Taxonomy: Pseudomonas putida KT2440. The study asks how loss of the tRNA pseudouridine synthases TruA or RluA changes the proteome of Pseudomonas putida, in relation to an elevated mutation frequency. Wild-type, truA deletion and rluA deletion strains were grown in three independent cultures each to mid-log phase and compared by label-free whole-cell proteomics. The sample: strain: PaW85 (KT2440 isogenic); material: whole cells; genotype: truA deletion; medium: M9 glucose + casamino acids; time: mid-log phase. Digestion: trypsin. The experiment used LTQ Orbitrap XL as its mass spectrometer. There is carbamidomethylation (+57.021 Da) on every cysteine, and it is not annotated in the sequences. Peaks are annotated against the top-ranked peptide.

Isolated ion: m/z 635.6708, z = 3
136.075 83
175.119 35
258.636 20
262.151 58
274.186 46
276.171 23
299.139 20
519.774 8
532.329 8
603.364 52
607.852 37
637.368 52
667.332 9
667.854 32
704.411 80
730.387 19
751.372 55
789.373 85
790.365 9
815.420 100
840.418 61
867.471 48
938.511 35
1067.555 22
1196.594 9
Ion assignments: y1 (175.119); y4 (532.329); y5 (603.364); y6 (704.411); y7 (867.471); y8 (938.511); y9 (1067.555); y10 (1196.594); y11^2 (667.332); y13^2 (751.372); y14^2 (815.420); b2 (276.171); b9^2 (519.774); immonium Y (136.075)
Putative IDs:
#1 FKKPAHEEAYTALMLR	0.99
Modified residues: none; Elemental formula: C87H137N23O23S; Explained intensity: 56%; Bonds covered: 11 of 15; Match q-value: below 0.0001; From protein: Lipoprotein (PP_1161, Q88NP6); Residues: 103-118